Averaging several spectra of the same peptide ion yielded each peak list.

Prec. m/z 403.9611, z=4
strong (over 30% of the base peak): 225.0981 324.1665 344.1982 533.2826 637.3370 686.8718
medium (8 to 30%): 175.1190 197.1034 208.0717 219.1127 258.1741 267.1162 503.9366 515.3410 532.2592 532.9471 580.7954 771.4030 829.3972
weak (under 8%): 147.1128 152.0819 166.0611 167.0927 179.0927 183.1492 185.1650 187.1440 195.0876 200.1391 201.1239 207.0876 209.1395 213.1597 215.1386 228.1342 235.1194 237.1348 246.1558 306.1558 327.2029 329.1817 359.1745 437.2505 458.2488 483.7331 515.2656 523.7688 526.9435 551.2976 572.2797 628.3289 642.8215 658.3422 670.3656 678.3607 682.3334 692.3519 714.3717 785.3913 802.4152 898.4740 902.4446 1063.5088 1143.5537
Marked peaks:
175.1190	y1+
515.3410	y4+
258.1741	y4++
344.1982	y6++
802.4152	y7+
458.2488	y8++
225.0981	b2+
324.1665	b3+
437.2505	b4+
551.2976	b5+
670.3656	y6-NH3+
785.3913	y7-NH3+
898.4740	y8-NH3+
207.0876	b2-H2O+
306.1558	b3-H2O+
533.2826	b5-H2O+
197.1034	a2+
327.2029	internal-VIN
Rank 1: SHVINM(+15.99)LDGDALRR - secure, 99%
Elemental formula: C66H113N23O22S
Calculated mass: 1611.8151 Da
Share of listed intensity explained: 39%
Bond coverage: 9 of 13
Protein: Formate-dependent phosphoribosylglycinamide formyltransferase (purT, P33221)
Position in protein: 56-69

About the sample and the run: This one is from Escherichia coli. Frag. method: HCD.